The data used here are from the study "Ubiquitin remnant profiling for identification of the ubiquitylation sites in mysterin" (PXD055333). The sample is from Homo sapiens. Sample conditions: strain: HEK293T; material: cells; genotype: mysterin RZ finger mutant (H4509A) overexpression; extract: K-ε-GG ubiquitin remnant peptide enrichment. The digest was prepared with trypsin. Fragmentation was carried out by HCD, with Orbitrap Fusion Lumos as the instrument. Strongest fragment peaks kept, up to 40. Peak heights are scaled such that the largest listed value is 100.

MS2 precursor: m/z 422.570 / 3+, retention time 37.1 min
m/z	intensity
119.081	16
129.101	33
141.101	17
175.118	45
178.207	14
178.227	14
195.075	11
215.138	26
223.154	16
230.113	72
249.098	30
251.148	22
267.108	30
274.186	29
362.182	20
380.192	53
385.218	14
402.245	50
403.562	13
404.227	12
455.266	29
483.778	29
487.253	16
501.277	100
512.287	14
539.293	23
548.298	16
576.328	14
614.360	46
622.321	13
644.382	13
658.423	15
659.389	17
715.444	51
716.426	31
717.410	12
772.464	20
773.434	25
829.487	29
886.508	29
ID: LEHLEK[GG]QVR, probability 0.99
Formula: C54H92N18O17
Monoisotopic mass: 1264.6888 Da
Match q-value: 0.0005
Peak identities: 175.118 y1; 215.138 a2; 274.186 y2; 362.182 b3-18; 380.192 b3; 385.218 y3-17; 402.245 y3; 512.287 y7^2; 622.321 b5; 644.382 y4; 886.508 y6